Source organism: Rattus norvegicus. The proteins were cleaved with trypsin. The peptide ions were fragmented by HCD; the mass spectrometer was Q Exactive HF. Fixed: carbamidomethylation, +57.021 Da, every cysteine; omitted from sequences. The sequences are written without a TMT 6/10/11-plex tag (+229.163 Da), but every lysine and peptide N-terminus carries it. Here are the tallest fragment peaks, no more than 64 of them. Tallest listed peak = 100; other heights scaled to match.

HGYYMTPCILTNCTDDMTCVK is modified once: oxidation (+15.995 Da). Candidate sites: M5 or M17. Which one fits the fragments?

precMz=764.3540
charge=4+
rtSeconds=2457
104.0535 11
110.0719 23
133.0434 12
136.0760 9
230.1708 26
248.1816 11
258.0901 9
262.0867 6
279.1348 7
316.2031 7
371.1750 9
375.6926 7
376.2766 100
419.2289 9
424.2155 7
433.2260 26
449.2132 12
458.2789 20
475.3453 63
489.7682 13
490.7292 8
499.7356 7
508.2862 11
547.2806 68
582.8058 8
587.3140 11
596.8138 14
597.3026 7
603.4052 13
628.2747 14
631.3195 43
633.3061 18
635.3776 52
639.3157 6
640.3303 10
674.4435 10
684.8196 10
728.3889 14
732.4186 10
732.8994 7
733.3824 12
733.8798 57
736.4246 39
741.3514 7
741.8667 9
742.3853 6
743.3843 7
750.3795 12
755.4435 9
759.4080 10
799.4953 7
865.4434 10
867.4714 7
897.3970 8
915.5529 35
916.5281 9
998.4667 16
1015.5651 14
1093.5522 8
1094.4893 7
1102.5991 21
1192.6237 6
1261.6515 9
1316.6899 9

Compatible with b(5)++ at 449.2132, b(8)++ at 628.2747 and b(9)++ at 684.8196: M5. Not compatible: M17. The site is M5, and the peptide is written HGYYM[Oxidation]TPCILTNCTDDMTCVK.

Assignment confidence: 99%
Assignments:
376.28	y(1) +K
475.35	y(2) +V
635.38	y(3) +C
736.42	y(4) +T
867.47	y(5) +M
587.31	b(3) +HGY
750.38	b(4) +Y
375.69	b(4)++
449.21	b(5)++ +M[Oxidation]
998.47	b(6) +T
499.74	b(6)++
628.27	b(8)++ +PC
684.82	b(9)++ +I
741.35	b(10)++ +L
1094.49	b(16)++
490.73	b(6)-H2O++
371.18	internal-PCI
104.05	Imm-M
110.07	Imm-H
133.04	Imm-C(cam)
136.08	Imm-Y
230.17	cleaved tag